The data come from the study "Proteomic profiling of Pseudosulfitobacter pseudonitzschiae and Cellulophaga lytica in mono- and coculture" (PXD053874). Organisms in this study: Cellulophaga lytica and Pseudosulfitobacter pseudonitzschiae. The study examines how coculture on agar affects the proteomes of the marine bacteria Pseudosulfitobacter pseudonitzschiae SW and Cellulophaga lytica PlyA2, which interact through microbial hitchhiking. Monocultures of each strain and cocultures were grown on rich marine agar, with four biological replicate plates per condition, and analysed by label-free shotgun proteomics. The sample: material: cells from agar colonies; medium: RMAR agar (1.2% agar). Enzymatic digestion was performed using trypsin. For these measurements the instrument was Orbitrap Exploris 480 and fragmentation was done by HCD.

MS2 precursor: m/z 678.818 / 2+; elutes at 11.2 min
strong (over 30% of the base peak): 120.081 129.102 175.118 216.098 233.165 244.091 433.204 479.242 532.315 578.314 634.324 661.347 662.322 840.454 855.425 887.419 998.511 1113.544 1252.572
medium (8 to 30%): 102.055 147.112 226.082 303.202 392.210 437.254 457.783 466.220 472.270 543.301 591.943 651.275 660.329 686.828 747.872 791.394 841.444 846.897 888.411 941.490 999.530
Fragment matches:
imm. E	102.06
y1-H2O+	129.10
y1+	147.11
a2+	216.10
b2-H2O+	226.08
b2+	244.09
y4+	392.21
y5+	479.24
y6+	578.31
y8+	840.45
y9+	941.49
y10+	998.51
y11+	1113.54
Match: NEDGTYVVSGSTK (very strong)
PTMs: none | Calculated mass: 1355.6205 Da | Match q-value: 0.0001 | Protein match: Peptidase M28 (Celly_3141, F0RE03) | Location: 170-182 | Measured neutral mass: 1355.621 Da